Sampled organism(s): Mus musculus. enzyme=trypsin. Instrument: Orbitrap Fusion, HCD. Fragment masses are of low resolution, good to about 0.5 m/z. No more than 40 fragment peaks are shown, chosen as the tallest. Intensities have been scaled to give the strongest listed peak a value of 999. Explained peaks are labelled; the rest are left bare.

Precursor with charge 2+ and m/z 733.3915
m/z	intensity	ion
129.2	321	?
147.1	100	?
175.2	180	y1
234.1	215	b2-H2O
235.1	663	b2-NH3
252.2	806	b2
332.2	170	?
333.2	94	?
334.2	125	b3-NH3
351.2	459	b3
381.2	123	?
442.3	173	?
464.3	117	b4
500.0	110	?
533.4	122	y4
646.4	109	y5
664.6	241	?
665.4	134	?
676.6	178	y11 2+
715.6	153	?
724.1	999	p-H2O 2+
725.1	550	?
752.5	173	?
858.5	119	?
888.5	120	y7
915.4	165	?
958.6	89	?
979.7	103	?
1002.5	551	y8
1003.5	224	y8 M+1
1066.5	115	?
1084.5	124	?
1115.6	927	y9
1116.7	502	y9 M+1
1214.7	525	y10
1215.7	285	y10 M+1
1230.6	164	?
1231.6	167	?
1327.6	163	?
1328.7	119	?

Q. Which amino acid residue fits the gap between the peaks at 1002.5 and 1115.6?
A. A difference of 113.1 is observed; it matches leucine or isoleucine (L/I), residue mass 113.1.

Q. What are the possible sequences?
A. NHVLNELIQTER
Chance of being right: 99%

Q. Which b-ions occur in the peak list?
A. b2, b3 and b4.

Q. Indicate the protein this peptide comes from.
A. Mcf.2 transforming sequence (Mcf2, Q8BLE2), residues 599 to 610.